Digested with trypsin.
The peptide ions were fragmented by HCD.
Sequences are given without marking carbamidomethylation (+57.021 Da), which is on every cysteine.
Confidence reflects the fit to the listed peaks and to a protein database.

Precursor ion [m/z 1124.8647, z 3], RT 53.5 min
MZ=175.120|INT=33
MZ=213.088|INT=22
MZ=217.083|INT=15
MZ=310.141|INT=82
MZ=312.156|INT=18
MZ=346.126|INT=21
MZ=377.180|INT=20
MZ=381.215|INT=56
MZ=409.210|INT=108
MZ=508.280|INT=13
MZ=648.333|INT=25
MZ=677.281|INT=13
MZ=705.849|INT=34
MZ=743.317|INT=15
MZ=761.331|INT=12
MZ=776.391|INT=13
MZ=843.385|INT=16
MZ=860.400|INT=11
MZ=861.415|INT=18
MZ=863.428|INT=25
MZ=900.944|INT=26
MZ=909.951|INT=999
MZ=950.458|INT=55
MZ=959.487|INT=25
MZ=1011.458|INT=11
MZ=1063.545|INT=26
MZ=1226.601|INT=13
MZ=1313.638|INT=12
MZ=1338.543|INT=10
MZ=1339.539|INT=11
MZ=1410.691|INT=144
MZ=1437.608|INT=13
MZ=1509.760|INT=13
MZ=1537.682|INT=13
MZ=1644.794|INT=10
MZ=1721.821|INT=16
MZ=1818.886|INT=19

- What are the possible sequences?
  SEEYSVTNTDETVVPPDVPSYLSSQGTLSDR (0.99)

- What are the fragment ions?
  175.120 y1 | 213.088 int. PD | 217.083 b2 | 310.141 int. PPD | 312.156 int. PDV | 346.126 b3 | 377.180 y3 | 409.210 int. VPPD | 648.333 y6 | 677.281 b6-18 | 705.849 y13^2 | 776.391 y7 | 861.415 y16^2 | 863.428 y8 | 900.944 y17-18^2 | 909.951 y17^2 | 950.458 y9 | 959.487 y18^2 | 1063.545 y10 | 1226.601 y11 | 1313.638 y12 | 1338.543 b12-18 | 1339.539 b12-18 M+1 | 1410.691 y13 | 1437.608 b13-18 | 1509.760 y14 | 1818.886 y17

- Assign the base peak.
  For m/z 909.951, the assignment is y17^2: the last 17 residues (PPDVPSYLSSQGTLSDR), charge 2+.

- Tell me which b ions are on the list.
  b2 and b3.

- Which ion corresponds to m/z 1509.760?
  m/z 1509.760 is assigned as y14, that is, the last 14 residues (VPSYLSSQGTLSDR), charge 1+.